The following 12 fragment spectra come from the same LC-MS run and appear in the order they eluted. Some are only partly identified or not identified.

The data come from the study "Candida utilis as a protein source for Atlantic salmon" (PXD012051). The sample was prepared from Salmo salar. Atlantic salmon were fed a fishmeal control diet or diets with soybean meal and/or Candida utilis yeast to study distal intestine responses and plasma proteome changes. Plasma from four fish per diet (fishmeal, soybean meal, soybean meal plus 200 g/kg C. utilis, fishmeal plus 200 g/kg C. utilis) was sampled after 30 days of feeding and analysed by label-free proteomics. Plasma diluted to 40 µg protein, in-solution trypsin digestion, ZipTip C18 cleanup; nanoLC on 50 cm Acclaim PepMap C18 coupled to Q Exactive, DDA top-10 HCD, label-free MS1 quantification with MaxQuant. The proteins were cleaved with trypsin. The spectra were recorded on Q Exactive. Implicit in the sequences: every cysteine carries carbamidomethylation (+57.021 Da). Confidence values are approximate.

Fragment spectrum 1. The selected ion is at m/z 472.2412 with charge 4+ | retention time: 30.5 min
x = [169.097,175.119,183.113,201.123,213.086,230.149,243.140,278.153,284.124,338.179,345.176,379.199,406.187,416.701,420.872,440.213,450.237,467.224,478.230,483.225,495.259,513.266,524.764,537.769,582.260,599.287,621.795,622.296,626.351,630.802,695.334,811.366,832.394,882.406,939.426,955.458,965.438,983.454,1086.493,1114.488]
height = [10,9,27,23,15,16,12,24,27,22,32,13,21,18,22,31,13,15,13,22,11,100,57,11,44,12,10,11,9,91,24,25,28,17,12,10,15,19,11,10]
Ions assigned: 169.097 [internal PA], 213.086 [internal DP], 230.149 [b2], 278.153 [y2], 284.124 [internal DPA], 345.176 [b3], 379.199 [y3], 420.872 [y11+++], 440.213 [internal IPDN], 450.237 [y4], 495.259 [b5-H2O], 513.266 [b5], 524.764 [y9++], 621.795 [y11-H2O++], 622.296 [y11-H2O++ isotope], 626.351 [b6], 630.802 [y11++]
Sequence: TKDPAIPDNRQAEATMK - 99%
Explained intensity: 54%
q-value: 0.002
Observed mass: 1884.936 Da

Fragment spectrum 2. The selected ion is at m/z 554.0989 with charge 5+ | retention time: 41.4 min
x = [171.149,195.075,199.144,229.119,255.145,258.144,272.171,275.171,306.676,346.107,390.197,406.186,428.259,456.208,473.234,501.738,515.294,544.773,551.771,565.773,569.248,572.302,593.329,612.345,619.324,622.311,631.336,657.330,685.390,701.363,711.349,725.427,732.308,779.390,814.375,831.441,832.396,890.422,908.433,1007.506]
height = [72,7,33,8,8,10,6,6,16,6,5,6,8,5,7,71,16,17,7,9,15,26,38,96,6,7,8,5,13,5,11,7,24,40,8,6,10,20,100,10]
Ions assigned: 255.145 [y2-NH3], 258.144 [b2], 272.171 [y2], 306.676 [y6++], 428.259 [y4], 456.208 [b4-NH3], 473.234 [b4], 515.294 [y5], 572.302 [b5], 612.345 [y6], 685.390 [b6], 725.427 [y7]
Sequence: KETNVLLNPAKHGGEQTSHIPSGVPR - 90%
Explained intensity: 28%
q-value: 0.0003
Observed mass: 2765.458 Da
Likely also present: VVEGEPTFTK [z=2] - 199.144 [b2], 593.329 [y5], 779.390 [y7], 908.433 [y8], 1007.506 [y9]

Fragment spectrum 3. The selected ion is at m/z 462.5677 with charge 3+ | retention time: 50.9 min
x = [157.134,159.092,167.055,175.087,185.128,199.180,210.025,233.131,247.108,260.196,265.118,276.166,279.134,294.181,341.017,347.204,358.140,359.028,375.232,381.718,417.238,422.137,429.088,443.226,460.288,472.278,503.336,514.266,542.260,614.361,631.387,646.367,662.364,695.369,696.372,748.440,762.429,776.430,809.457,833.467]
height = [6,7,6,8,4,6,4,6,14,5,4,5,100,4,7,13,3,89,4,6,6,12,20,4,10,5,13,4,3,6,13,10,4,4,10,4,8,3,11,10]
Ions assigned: 265.118 [a2], 381.718 [y6++], 417.238 [y7++], 422.137 [b3-H2O], 503.336 [y4], 614.361 [y5-NH3], 631.387 [y5], 762.429 [y6], 833.467 [y7]
Sequence: EYM[+15.9949]IAMQSLRK - 90%
Explained intensity: 17%
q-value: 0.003
Observed mass: 1384.681 Da

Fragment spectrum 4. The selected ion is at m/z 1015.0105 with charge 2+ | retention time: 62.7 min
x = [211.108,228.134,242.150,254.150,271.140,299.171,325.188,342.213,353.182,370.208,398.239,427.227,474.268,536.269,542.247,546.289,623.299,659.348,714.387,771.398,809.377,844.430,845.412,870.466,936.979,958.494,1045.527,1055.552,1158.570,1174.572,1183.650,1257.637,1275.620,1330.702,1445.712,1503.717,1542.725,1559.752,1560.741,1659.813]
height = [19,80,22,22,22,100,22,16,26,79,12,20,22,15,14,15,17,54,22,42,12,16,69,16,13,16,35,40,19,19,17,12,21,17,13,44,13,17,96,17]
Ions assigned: 211.108 [b2-NH3], 228.134 [b2], 242.150 [internal AAV], 254.150 [internal VGP], 271.140 [internal QAA], 299.171 [b3], 325.188 [internal AVGP], 342.213 [a4], 353.182 [b4-NH3], 370.208 [b4], 474.268 [y5], 659.348 [y7], 845.412 [y9], 958.494 [y10], 1045.527 [y11], 1174.572 [y12], 1275.620 [y13], 1503.717 [y15], 1542.725 [y16-H2O], 1560.741 [y16], 1659.813 [y17]
Sequence: VQAAVGPMTESLGEGQGQAAK - 90%
Explained intensity: 70%
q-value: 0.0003
From protein: Apolipoprotein A-II (apoa2, A0A1S3N7Q2)
Observed mass: 2028.006 Da

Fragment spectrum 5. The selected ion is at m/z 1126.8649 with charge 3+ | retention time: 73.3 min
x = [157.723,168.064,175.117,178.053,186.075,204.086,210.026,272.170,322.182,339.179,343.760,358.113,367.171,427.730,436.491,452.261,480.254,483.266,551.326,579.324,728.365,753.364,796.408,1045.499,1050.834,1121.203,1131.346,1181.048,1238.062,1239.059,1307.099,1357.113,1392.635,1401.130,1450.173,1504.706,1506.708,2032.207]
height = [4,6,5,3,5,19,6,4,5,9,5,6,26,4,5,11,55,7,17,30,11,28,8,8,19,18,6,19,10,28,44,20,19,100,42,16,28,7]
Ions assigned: 175.117 [y1], 272.170 [y2], 339.179 [a4], 367.171 [b4], 452.261 [a5], 480.254 [b5], 483.266 [y4], 551.326 [a6], 579.324 [b6], 796.408 [y7-NH3], 1181.048 [y20++], 1238.062 [y21++], 1357.113 [y23++], 1450.173 [y25++], 1504.706 [y12], 1506.708 [y26++]
Sequence: TGAHLVSTHNAEENNALDEFTQWSSRPNPR - 90%
Explained intensity: 47%
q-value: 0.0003
From protein: Lectin (LOC106597314, A0A1S3QVR5)
Observed mass: 3377.573 Da

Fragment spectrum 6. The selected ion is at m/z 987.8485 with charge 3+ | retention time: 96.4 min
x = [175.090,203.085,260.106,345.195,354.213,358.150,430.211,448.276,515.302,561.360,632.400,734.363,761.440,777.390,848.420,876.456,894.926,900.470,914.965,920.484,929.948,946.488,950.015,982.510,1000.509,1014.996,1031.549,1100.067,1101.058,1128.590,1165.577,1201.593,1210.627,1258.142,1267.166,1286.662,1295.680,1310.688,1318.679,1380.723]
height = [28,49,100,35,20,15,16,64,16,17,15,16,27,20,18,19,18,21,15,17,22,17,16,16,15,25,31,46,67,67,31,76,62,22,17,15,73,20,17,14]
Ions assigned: 175.090 [a2], 203.085 [b2], 260.106 [b3], 358.150 [internal YGH], 430.211 [b5], 448.276 [y4], 561.360 [y5], 632.400 [y6], 761.440 [y7], 876.456 [y8], 900.470 [y16++], 920.484 [y25+++], 950.015 [y17++], 1031.549 [y18++], 1100.067 [y19++], 1101.058 [b20++], 1128.590 [y20++], 1165.577 [b21++], 1201.593 [y21-NH3++], 1258.142 [y22-NH3++], 1286.662 [y23-NH3++], 1310.688 [y12], 1318.679 [b12]
Sequence: MAGLGLYGHYVRPHVGTYLDEAITSIK - 99%
Explained intensity: 65%
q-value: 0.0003
Observed mass: 2960.524 Da

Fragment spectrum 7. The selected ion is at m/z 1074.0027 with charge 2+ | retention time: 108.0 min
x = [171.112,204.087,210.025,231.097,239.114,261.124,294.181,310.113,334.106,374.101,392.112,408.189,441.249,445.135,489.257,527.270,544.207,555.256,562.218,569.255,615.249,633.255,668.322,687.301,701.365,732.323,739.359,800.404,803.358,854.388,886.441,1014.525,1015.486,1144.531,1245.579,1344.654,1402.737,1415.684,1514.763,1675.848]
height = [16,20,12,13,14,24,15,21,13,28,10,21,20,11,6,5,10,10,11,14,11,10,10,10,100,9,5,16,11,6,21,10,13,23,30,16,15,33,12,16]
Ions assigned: 171.112 [b2], 231.097 [internal TE], 261.124 [internal PY], 294.181 [y2], 334.106 [internal M[+15.9949]DA], 374.101 [internal EM[+15.9949]D-H2O], 392.112 [internal EM[+15.9949]D], 408.189 [internal PYF], 441.249 [y3], 544.207 [b5-H2O], 555.256 [internal PYFF], 562.218 [b5], 569.255 [b6-CH4SO], 615.249 [b6-H2O], 633.255 [b6], 668.322 [b7-CH4SO], 701.365 [y5], 732.323 [b7], 739.359 [b8-CH4SO], 803.358 [b8], 886.441 [y7], 1015.486 [y8], 1144.531 [y9], 1245.579 [y10], 1344.654 [y11], 1415.684 [y12], 1514.763 [y13]
Sequence: GLEM[+15.9949]DAVAVTEEGQPYFFK - 99%
Explained intensity: 76%
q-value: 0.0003
From protein: Hemopexin (hpxa, A0A1S3PQV6)
Observed mass: 2145.991 Da

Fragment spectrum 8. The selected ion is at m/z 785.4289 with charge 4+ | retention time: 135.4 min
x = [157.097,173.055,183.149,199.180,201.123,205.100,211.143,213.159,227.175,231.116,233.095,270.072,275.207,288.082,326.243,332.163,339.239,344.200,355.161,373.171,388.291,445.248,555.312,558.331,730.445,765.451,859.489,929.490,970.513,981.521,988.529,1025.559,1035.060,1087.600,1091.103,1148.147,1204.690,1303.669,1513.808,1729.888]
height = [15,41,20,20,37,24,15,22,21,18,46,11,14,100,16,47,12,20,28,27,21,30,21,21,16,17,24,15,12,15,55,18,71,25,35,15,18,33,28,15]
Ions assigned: 173.055 [b2], 183.149 [internal LP-CO], 199.180 [internal LI-CO], 201.123 [internal LS], 205.100 [internal TM-CO], 211.143 [internal LP], 213.159 [internal VL], 227.175 [internal LI], 231.116 [internal MV], 233.095 [internal TM], 270.072 [b3-H2O], 275.207 [y2], 288.082 [b3], 326.243 [internal VLI], 332.163 [internal TMV], 339.239 [internal PLK], 344.200 [internal MVL], 388.291 [y3], 445.248 [internal ITMV], 555.312 [internal PLKDT], 730.445 [y6], 859.489 [y7], 929.490 [y16++], 970.513 [y8-H2O], 988.529 [y8], 1025.559 [y18-H2O++], 1087.600 [y9], 1091.103 [y19++], 1303.669 [y11], 1513.808 [y13], 1729.888 [y15]
Sequence: GDDITMVLILPLKDTPLSEVEENLDLKK - 90%
Explained intensity: 79%
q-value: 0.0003
From protein: Antithrombin-III (antithrombin, Q9PTA8)
Observed mass: 3137.686 Da

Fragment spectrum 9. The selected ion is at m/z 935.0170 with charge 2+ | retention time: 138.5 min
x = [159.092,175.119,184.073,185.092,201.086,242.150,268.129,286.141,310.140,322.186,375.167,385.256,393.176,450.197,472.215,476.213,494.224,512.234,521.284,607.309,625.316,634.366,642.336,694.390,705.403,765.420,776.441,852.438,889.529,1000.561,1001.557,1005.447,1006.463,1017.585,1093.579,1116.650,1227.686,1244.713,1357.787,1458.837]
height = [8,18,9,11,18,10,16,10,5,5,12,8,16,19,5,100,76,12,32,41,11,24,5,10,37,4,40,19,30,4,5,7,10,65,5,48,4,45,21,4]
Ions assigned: 175.119 [y1], 242.150 [internal LQ], 310.140 [b3], 322.186 [y2], 393.176 [b4-H2O], 494.224 [b5-H2O], 512.234 [b5], 521.284 [y4], 607.309 [b6-H2O], 625.316 [b6], 634.366 [y5], 705.403 [y6], 776.441 [y7], 852.438 [b8], 889.529 [y8], 1000.561 [y9-NH3], 1001.557 [y9-NH3 isotope], 1017.585 [y9], 1093.579 [b10], 1116.650 [y10], 1227.686 [y11-NH3], 1244.713 [y11], 1357.787 [y12], 1458.837 [y13]
Sequence: [-17.0265]-QPTTTLQVQLAAIQAFR - 99%
Explained intensity: 70%
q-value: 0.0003
From protein: Apolipoprotein B-100 (LOC106571178, A0A1S3M854)
Observed mass: 1868.019 Da

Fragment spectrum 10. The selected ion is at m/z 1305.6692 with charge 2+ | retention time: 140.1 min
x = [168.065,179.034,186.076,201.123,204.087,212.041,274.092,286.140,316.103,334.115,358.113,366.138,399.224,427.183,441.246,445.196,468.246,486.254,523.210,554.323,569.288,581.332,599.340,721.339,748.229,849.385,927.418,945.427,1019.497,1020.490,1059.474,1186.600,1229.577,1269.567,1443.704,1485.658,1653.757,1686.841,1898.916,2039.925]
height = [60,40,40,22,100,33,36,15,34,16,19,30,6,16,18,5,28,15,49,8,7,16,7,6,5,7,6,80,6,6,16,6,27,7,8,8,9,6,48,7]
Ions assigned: 201.123 [b2], 286.140 [internal IGD], 399.224 [internal IGDL], 468.246 [b5-H2O], 486.254 [b5], 523.210 [y4], 581.332 [b6-H2O], 599.340 [b6], 927.418 [y8-H2O], 945.427 [y8], 1059.474 [y9], 1229.577 [y11], 1443.704 [y13], 1686.841 [y16], 1898.916 [y18]
Sequence: ISIGDLLPDSGVTLGLNPPLDGCMR - 90%
Explained intensity: 40%
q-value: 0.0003
From protein: Vitamin K-dependent protein S isoform X1 (LOC106612582, A0A1S3SYC9)
Observed mass: 2609.324 Da

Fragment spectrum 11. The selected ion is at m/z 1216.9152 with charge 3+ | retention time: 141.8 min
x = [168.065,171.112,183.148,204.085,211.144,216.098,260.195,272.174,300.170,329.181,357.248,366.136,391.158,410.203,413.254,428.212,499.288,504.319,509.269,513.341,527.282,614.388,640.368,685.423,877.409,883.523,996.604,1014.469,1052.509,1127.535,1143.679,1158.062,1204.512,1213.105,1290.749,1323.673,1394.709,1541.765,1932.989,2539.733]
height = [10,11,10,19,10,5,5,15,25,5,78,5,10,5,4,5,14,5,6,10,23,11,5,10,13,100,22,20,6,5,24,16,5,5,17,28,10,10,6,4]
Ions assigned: 171.112 [b2], 183.148 [internal LP-CO], 211.144 [internal LP], 216.098 [internal TN], 260.195 [y2], 329.181 [internal ATGV], 357.248 [y3], 391.158 [internal NEF], 428.212 [internal PTATG], 513.341 [y5], 527.282 [internal PTATGV], 614.388 [y6], 685.423 [y7], 883.523 [y9], 996.604 [y10], 1143.679 [y11], 1204.512 [b11-H2O], 1290.749 [y12]
Sequence: GLMTNTDNEVFAHYIFM[+15.9949]DNEFFLPTATGVPLK - 60%; alternatively GLM[+15.9949]TNTDNEVFAHYIFMDNEFFLPTATGVPLK - 30%
Too few site-determining ions to place the modification firmly.
From protein: Apolipoprotein B-100 isoform X1 (apobb.1, A0A1S3M8X5)
Observed mass: 3647.724 Da

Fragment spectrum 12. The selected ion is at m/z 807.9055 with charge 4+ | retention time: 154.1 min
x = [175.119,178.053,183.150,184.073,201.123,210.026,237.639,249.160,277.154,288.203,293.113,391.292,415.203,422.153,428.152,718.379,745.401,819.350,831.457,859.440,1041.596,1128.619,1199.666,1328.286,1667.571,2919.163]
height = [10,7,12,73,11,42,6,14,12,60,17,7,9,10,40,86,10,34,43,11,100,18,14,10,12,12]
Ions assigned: 175.119 [y1], 201.123 [internal TV], 249.160 [a2], 277.154 [b2], 288.203 [y2], 293.113 [internal YE], 718.379 [y6], 819.350 [b8-H2O], 831.457 [y7], 1041.596 [y9], 1128.619 [y10], 1199.666 [y11]
Sequence: IYEGSDATVQLQGFYEEVASPLLSEVDLR - 90%
Explained intensity: 61%
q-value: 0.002
From protein: Inter-alpha-trypsin inhibitor heavy chain H3 (LOC106582936, A0A1S3P3C3)
Observed mass: 3227.593 Da